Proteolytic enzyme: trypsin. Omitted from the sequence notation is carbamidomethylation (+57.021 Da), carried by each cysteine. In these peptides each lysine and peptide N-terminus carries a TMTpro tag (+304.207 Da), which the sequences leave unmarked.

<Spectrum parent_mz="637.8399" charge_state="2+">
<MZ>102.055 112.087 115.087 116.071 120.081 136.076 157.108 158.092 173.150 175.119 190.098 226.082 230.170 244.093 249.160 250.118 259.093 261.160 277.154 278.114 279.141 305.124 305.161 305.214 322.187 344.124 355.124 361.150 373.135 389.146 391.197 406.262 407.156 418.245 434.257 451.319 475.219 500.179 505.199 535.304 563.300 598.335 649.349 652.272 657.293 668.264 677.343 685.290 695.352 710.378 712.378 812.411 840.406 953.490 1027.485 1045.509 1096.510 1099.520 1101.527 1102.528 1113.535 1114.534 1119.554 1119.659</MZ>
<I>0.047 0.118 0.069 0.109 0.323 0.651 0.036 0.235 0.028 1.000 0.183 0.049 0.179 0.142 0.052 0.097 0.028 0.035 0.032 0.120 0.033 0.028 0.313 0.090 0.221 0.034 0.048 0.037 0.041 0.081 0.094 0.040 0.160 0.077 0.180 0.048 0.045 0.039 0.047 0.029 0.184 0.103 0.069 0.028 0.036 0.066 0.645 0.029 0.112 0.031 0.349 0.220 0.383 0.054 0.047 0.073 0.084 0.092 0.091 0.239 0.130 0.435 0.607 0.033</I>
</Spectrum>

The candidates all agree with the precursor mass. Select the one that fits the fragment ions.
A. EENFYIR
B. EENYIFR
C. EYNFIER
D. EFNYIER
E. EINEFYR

EENYIFR, listed as B. b and y ions with a match: 6 for A, 9 for B, 2 for C, 2 for D and 2 for E.

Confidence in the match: 0.99
Assigned peaks: immonium E at 102.06, immonium R-NH3 at 112.09, immonium F at 120.08, immonium Y at 136.08, y1-H2O at 157.11, y1-NH3 at 158.09, y1 at 175.12, int. EN-H2O at 226.08, int. EN at 244.09, int. YI-CO at 249.16, int. NY-CO at 250.12, int. IF at 261.16, int. YI at 277.15, int. NY at 278.11, y2-NH3 at 305.16, cleaved tag at 305.21, y2 at 322.19, int. ENY-H2O at 389.15, int. NYI at 391.20, a1 at 406.26, int. ENY at 407.16, y3-NH3 at 418.25, b1 at 434.26, a2 at 535.30, b2 at 563.30, y4 at 598.34, a3 at 649.35, b3 at 677.34, y5-NH3 at 695.35, y5 at 712.38, a4 at 812.41, b4 at 840.41, b5 at 953.49